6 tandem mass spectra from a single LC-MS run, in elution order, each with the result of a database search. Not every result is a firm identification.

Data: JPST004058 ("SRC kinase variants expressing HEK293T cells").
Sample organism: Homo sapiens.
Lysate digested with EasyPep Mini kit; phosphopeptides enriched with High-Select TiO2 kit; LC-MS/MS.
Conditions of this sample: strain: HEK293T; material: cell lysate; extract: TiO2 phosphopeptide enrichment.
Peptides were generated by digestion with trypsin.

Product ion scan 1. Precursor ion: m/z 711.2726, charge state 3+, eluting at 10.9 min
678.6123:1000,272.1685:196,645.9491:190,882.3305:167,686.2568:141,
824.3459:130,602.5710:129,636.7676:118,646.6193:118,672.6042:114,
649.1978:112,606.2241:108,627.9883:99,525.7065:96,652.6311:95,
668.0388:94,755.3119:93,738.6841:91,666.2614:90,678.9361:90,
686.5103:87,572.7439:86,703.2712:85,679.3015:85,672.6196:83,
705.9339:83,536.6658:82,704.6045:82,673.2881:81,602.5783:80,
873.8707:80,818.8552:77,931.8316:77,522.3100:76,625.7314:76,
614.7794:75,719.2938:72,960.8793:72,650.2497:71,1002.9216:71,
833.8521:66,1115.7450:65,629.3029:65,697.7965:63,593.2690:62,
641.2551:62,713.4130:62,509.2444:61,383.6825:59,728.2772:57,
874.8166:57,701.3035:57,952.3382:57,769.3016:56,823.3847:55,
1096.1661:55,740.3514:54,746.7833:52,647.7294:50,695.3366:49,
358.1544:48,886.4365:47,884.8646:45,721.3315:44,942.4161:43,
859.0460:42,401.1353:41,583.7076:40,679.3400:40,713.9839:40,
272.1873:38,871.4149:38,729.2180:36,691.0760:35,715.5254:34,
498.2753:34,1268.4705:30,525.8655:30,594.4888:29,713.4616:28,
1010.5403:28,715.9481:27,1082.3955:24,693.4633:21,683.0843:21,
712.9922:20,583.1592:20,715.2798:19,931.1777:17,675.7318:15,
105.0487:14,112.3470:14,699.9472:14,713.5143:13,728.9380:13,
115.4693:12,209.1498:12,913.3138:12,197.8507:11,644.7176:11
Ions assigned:
mz,ion
272.1685,y2
525.7065,y9(2+)
647.7294,y11(2+)
952.3382,y16(2+)
1082.3955,b9
606.2241,b10(2+)
1268.4705,b11
703.2712,b12(2+)
746.7833,b13(2+)
629.3029,y6-H3PO4
383.6825,y7-H3PO4(2+)
823.3847,y8-H3PO4
960.8793,y17-H3PO4(2+)
740.3514,b7-H3PO4
625.7314,b11-H2O(2+)
697.7965,b13-H3PO4(2+)
678.6123,precursor-H3PO4(3+)
Possible identities:
1. IDAS(ph)KNEEDEGHSNSS(ph)PR (0.85)
2. IDAS(ph)KNEEDEGHSNS(ph)SPR (0.05)
3. IDAS(ph)KNEEDEGHS(ph)NSSPR (0.05)
Positional isomers that this scan does not fully resolve.
Molecular formula: C77H124N26O41P2

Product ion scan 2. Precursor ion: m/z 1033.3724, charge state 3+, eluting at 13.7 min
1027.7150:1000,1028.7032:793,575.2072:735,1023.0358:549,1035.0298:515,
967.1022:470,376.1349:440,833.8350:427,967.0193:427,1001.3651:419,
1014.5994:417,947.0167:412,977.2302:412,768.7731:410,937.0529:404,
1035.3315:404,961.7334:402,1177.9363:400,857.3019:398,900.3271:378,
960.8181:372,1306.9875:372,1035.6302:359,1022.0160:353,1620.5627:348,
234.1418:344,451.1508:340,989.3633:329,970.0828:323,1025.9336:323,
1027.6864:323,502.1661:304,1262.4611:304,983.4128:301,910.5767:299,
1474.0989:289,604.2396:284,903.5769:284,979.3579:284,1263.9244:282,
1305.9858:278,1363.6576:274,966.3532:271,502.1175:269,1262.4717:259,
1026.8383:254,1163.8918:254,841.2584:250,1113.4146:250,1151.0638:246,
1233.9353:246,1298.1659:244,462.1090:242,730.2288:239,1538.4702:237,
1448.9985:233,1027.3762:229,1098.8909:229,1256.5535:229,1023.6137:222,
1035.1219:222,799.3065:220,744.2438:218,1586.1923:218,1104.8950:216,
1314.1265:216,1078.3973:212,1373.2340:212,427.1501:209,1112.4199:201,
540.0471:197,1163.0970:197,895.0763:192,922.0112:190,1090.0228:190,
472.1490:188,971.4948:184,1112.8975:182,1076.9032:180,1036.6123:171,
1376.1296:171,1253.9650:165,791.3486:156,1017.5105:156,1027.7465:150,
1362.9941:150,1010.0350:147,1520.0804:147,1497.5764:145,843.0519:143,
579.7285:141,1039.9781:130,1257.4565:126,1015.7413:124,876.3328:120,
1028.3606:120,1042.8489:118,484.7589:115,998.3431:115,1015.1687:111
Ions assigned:
mz,ion
234.1418,y2
1076.9032,y19(2+)
1112.4199,y20(2+)
1233.9353,y22(2+)
1262.4611,y23(2+)
1305.9858,y24(2+)
1362.9941,y25(2+)
947.0167,y26(3+)
575.2072,b6
1620.5627,b16
1253.9650,y23-NH3(2+)
730.2288,b8-NH3
857.3019,b9-H2O
1027.3762,precursor-H2O(3+)
1027.6864,precursor-NH3(3+)
Possible identities:
1. DSGNNSGDQATEEEEGGY(ph)SC(cam)GTAESHDSK (0.80)
2. DSGNNSGDQATEEEEGGYSC(cam)GTAES(ph)HDSK (0.05)
Positional isomers that this scan does not fully resolve.

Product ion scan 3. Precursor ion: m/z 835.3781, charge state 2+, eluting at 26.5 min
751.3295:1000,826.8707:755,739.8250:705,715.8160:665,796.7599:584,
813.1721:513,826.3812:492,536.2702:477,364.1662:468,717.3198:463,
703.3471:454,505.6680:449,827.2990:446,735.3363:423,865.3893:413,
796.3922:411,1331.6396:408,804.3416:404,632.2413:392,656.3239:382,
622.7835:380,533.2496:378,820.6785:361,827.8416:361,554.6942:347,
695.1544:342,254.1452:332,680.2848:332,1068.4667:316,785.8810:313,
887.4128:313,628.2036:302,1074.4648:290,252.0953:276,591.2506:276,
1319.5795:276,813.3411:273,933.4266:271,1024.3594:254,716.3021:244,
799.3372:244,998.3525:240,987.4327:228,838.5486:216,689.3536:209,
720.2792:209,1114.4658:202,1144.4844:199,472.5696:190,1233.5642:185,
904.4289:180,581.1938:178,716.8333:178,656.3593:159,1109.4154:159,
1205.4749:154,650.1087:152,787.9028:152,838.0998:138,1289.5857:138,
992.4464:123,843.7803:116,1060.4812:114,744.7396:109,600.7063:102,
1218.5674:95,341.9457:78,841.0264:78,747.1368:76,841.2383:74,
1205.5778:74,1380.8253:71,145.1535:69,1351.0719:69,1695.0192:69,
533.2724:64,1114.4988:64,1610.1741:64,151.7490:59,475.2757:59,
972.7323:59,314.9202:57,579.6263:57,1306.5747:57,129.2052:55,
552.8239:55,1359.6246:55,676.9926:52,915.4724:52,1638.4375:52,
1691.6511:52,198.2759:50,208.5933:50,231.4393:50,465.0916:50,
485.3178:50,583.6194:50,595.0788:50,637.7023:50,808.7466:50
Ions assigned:
mz,ion
364.1662,y3
865.3893,y7
1205.4749,y9
715.8160,y11(2+)
751.3295,y12(2+)
904.4289,b8
1306.5747,b11
887.4128,b8-NH3
1289.5857,b11-NH3
826.3812,precursor-H2O(2+)
826.8707,precursor-NH3(2+)
Possible identities:
1. APAPKPY(ph)VC(cam)LEC(cam)GK (0.90)
Molecular formula: C70H113N18O23PS2

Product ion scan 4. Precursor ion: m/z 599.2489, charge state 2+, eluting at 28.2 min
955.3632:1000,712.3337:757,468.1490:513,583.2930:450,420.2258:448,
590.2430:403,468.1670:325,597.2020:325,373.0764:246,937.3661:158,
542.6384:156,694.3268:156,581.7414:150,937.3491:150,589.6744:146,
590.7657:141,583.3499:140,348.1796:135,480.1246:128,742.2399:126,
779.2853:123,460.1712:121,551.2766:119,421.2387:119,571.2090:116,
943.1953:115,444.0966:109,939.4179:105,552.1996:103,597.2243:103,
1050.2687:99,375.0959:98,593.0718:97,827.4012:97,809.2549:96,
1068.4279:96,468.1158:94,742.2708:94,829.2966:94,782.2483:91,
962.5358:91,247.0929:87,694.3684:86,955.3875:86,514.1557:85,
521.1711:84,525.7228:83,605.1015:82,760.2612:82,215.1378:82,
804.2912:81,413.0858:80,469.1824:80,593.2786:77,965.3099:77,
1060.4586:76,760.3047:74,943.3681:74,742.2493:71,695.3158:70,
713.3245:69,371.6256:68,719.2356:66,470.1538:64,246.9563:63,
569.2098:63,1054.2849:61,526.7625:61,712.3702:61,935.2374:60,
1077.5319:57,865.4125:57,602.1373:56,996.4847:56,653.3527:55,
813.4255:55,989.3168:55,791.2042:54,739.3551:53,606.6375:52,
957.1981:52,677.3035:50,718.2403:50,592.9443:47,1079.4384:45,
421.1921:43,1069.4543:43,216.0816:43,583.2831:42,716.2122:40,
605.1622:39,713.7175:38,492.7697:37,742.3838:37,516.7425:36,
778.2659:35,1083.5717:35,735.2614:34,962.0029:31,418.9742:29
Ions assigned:
mz,ion
420.2258,y3
583.2930,y4
712.3337,y5
955.3632,y6
1068.4279,y7
778.2659,b5
694.3268,y5-H2O
695.3158,y5-NH3
937.3491,y6-H2O
469.1824,y6-H2O(2+)
525.7228,y7-H2O(2+)
468.1490,b3-H2O
597.2020,b4-H2O
760.2612,b5-H2O
215.1378,a2
590.2430,precursor-H2O(2+)
373.0764,internal-Y(ph)E
Possible identities:
1. ELY(ph)EYC(cam)IK (0.99)
Molecular formula: C51H77N10O19PS

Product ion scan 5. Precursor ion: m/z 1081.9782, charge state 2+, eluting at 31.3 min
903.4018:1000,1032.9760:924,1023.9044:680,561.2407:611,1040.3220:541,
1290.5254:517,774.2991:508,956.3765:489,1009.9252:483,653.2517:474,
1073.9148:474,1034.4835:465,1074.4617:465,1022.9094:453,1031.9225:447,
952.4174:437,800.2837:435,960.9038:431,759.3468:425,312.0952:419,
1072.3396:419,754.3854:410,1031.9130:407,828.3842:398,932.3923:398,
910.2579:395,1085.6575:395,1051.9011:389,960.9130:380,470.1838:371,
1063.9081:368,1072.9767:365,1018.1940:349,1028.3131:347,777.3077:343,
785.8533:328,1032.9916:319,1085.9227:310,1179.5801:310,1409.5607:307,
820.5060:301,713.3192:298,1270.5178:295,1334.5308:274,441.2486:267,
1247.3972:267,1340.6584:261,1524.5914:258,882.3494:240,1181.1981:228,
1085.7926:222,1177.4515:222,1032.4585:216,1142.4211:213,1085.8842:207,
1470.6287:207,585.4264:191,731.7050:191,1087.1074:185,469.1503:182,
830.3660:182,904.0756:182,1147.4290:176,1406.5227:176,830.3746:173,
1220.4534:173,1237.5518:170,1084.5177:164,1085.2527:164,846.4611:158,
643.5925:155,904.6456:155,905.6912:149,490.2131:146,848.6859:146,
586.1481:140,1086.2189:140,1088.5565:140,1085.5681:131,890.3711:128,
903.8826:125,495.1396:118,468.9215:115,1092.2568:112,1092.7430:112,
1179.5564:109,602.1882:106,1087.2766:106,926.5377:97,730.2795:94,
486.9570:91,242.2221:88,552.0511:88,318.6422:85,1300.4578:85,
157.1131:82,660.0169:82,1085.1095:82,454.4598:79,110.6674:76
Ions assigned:
mz,ion
754.3854,y6
1179.5801,y9
903.4018,y14(2+)
960.9130,y15(2+)
1147.4290,b9
1409.5607,b11
1524.5914,b12
1032.9916,precursor-H3PO4(2+)
1072.9767,precursor-H2O(2+)
Possible identities:
1. IEDPQY(ph)GTYYVDHLNQK (0.70)
2. IEDPQYGTY(ph)YVDHLNQK (0.15)
Positional isomers that this scan does not fully resolve.

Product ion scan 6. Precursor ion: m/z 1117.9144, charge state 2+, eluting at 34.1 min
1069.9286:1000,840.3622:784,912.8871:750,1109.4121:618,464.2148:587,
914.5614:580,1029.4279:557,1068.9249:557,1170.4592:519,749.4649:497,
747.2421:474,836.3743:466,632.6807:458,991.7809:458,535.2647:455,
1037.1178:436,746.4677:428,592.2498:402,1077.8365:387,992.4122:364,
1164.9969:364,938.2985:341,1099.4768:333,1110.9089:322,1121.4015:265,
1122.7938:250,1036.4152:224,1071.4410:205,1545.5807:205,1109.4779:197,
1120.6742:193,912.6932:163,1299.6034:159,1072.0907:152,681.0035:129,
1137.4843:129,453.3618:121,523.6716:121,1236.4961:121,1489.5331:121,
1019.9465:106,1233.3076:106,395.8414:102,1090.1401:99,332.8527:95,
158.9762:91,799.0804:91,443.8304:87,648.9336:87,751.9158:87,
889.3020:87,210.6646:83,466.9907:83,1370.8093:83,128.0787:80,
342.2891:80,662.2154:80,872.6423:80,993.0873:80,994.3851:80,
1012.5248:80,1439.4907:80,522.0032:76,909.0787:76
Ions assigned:
mz,ion
746.4677,y6
1545.5807,y13
747.2421,b6
1068.9249,precursor-H3PO4(2+)
1109.4121,precursor-NH3(2+)
Possible identities:
1. VEMY(ph)SGS(ph)DDDDDFNKLPK (0.30)
2. VEMYS(ph)GS(ph)DDDDDFNKLPK (0.15)
3. VEMY(ph)S(ph)GSDDDDDFNKLPK (0.15)
Positional isomers that this scan does not fully resolve.